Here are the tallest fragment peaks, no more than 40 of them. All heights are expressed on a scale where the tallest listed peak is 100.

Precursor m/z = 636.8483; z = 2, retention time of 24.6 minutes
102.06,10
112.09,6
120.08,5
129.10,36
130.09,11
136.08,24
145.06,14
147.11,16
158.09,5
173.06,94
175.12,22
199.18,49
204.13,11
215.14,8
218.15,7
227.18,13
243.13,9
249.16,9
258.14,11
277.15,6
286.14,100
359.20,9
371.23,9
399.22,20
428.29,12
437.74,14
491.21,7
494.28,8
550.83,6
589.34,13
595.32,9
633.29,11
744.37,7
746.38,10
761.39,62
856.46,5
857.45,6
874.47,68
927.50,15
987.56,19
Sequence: [+43.0058]-ELIIGDRQTGK, firm, 99%
Mods: carbamylation on the N-terminus | Molecular formula: C53H93N17O19 | Monoisotopic mass: 1271.6834 Da | Precursor error: -1.0 ppm | Backbone bonds with an ion: 7 of 10 | Protein match: ATP synthase F(1) complex subunit alpha, mitochondrial (ATP5F1A, P25705) | Protein positions: 208-218 | Organism: Homo sapiens | Order not shown by the fragments: G5-D6, R7-T9
Fragment ions: 102.06 = imm. E | 112.09 = imm. R-NH3 | 129.10 = y1-H2O | 130.09 = y1-NH3 | 145.06 = a1 | 147.11 = y1 | 173.06 = b1 | 199.18 = int LI-CO | 204.13 = y2 | 227.18 = int LI | 258.14 = a2 | 286.14 = b2 | 371.23 = a3 | 399.22 = b3 | 437.74 = y8^2 | 494.28 = y9^2 | 550.83 = y10^2 | 589.34 = y5 | 744.37 = y7-NH3 | 761.39 = y7 | 856.46 = y8-H2O | 857.45 = y8-NH3 | 874.47 = y8 | 987.56 = y9

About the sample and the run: Source species: Homo sapiens. Sample conditions: material: lung tissue; clinical group: lung squamous cell carcinoma tumor; method: label-free LC-MS/MS, Q Exactive, basic reversed-phase fractionation; fraction: bRPLC fraction 04. Digestion enzyme: trypsin. Note that fragmentation was by HCD.